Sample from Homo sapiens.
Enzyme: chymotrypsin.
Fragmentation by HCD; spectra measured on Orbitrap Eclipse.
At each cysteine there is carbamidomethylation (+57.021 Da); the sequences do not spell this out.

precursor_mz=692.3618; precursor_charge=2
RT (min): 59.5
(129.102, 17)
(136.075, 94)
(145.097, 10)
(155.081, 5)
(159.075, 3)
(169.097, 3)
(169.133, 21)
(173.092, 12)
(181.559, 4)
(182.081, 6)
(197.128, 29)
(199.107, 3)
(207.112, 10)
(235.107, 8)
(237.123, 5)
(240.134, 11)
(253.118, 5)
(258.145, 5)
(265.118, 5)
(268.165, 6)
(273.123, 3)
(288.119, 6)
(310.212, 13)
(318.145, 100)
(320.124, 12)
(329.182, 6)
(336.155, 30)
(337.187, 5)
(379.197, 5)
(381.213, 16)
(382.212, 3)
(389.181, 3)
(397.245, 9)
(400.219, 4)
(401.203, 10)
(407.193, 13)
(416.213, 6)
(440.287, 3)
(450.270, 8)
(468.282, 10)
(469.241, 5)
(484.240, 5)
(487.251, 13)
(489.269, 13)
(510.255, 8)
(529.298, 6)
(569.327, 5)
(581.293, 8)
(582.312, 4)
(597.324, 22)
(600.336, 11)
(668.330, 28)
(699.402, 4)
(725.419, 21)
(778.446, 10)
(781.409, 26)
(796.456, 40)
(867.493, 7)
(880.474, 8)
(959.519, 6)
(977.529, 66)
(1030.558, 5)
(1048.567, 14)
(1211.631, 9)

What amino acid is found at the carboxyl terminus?
That is tyrosine (Y).

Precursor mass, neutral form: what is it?
It is 1382.709 Da, since (m/z − 1.00728) × 2 gives that value.

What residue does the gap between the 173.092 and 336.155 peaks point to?
The spacing of 163.063 matches tyrosine (Y), whose residue mass is 163.063.

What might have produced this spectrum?
ATYAPVISAEKAY [0.99]

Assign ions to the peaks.
mz,ion
136.08,Imm-Y
145.10,a_2
155.08,b_2-H2O
159.08,SA internal
169.10,AP internal
169.13,PV-CO internal
173.09,b_2
182.08,y_1
197.13,PV internal
235.11,y_2-H2O
237.12,TY-CO internal
240.13,EK-H2O internal
253.12,y_2
258.15,EK internal
265.12,TY internal
268.17,APV internal
288.12,SAE internal
310.21,PVI internal
318.15,b_3-H2O
329.18,AEK internal
336.16,b_3
379.20,a_4
381.21,y_3
389.18,b_4-H2O
397.25,PVIS internal
400.22,AEKA internal
401.20,ISAE internal
407.19,b_4
416.21,SAEK internal
468.28,PVISA internal
489.27,y_9^2
510.26,y_4
581.29,y_5
597.32,PVISAE internal
668.33,y_6
781.41,y_7
880.47,y_8
959.52,y_9-H2O
977.53,y_9
1030.56,y_10-H2O
1048.57,y_10
1211.63,y_11